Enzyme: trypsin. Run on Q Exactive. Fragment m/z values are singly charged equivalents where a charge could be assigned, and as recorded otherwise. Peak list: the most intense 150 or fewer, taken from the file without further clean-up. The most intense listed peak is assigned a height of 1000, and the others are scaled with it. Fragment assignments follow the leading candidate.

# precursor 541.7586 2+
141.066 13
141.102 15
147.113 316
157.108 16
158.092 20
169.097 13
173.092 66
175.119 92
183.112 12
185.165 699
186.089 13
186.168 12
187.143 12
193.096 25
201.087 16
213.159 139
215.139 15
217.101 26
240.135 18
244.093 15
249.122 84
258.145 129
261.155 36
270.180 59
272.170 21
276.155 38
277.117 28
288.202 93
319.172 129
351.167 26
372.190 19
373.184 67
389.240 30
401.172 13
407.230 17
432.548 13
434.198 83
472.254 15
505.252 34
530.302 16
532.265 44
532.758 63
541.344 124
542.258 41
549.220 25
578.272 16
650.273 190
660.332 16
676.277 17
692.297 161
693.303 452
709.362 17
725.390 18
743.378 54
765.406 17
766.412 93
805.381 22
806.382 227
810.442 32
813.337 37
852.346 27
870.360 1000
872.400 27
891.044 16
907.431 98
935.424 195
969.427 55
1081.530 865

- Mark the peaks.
  - y1-H2O, 157.108
- y1-NH3, 158.092
- y1, 175.119
- a2, 185.165
- a2 iso1, 186.168
- b2, 213.159
- b3, 270.180
- y3, 319.172
- y4, 434.198
- precursor-H2O^2+, 532.758
- y5, 549.220
- y6, 650.273
- y7, 813.337
- y8-H2O, 852.346
- y8, 870.360
- y9, 969.427

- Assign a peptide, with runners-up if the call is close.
  LVGYTDDSGR, probability 0.99

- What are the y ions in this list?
  y1, y3, y4, y5, y6, y7, y8 and y9.

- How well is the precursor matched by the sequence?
  The deviation from the calculated m/z of 541.7593 is -1.3 ppm.

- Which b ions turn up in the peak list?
  b2 and b3.

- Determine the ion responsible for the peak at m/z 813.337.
  The signal at m/z 813.337 is annotated y7: the last 7 residues (YTDDSGR), charge 1+.